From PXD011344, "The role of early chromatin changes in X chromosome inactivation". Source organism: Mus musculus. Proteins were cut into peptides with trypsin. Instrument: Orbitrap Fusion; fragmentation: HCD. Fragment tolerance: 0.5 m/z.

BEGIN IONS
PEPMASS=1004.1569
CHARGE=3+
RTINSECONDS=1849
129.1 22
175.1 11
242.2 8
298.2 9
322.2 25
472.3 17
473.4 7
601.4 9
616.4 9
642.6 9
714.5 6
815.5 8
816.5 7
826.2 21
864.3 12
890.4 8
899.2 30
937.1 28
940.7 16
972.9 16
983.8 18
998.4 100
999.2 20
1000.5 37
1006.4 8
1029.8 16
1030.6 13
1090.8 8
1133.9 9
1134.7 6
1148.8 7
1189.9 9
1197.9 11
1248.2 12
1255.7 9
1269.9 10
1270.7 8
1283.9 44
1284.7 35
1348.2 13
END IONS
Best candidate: TTLKGDQ(+0.98)SWITKHDDSEDHTIEPLSR
Certainty: low
Also possible: TTLKGDQSWITKHDDSEDHTIEPLSR with an M+1 precursor - very low
Observed mass: 3009.449 Da
Explained peaks (top candidate): 175.1 [y1]; 298.2 [b3-H2O]; 472.3 [y4]; 601.4 [y5]; 616.4 [b6]; 642.6 [y11^2]; 714.5 [y6]; 815.5 [y7]; 826.2 [y14^2]; 864.3 [b15^2]; 890.4 [y15^2]; 899.2 [b16-H2O^2 or y23^3]; 937.1 [y24^3]; 940.7 [y16^2]; 972.9 [b17^2]; 998.4 [precursor-H2O^3]; 1000.5 [b9-H2O]; 1029.8 [b18^2]; 1133.9 [y19^2]; 1197.9 [y20^2]; 1255.7 [y21^2]; 1283.9 [y22^2 or y11]; 1348.2 [y23^2]